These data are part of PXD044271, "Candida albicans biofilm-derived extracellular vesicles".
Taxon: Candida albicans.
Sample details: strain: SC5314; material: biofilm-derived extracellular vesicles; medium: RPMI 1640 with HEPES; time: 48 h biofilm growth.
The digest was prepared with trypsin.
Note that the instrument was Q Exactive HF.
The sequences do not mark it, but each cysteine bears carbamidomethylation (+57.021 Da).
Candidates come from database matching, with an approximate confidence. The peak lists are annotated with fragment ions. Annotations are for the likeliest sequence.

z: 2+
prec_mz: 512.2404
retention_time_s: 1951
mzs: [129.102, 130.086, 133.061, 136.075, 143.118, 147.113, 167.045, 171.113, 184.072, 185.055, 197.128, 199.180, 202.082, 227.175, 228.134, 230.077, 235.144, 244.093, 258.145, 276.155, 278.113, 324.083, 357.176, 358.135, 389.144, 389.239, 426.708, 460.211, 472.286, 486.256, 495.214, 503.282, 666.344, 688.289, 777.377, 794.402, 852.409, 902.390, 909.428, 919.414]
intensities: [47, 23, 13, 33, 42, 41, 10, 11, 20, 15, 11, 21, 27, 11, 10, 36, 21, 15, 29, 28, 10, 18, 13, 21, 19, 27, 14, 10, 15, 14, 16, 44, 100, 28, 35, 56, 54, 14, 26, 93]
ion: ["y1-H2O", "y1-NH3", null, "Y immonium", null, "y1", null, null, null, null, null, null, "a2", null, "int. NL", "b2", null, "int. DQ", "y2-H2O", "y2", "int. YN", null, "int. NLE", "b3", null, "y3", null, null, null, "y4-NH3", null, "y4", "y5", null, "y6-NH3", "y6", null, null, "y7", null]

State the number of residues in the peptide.
8 residues long.

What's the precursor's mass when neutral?
1022.466 Da, i.e. (m/z − 1.00728) × 2.

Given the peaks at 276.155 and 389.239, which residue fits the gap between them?
The residue mass of leucine or isoleucine (L/I) is 113.084, which matches the gap of 113.084.

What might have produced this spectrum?
NDQYNLEK 99%

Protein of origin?
Glycogenin glucosyltransferase (CAALFM_C101360CA, A0A1D8PCG4), residues 491 to 498.

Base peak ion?
The identity of the m/z 666.344 peak is y5: the last 5 residues (YNLEK), charge 1+.

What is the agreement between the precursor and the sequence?
The computed m/z is 512.2407; the error is therefore -0.6 ppm.